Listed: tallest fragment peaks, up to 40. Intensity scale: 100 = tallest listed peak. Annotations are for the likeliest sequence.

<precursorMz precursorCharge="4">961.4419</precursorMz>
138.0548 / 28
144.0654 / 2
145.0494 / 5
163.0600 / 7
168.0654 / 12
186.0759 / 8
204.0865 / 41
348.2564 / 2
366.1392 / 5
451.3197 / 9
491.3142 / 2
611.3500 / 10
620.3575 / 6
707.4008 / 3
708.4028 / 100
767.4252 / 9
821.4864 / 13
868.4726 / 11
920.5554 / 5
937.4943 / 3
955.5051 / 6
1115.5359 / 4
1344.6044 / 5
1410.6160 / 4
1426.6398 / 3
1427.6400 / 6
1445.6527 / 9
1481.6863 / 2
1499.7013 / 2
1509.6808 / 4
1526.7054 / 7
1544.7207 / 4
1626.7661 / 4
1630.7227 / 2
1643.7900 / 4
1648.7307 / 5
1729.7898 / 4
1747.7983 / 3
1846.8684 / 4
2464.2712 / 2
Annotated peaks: no ion series assigned
Likeliest peptide: unidentified
Observed mass: 3841.738 Da

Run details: Organism of origin: Rattus norvegicus. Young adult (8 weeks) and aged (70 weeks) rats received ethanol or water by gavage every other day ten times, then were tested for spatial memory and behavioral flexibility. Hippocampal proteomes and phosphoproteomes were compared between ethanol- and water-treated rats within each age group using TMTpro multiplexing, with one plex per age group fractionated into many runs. Experimental condition: material: hippocampus; time: aged (70 weeks old at start); tmt mix: ethanol gavage and water gavage rats; fraction: 23. For digestion, trypsin was used. Instrument | Q Exactive HF.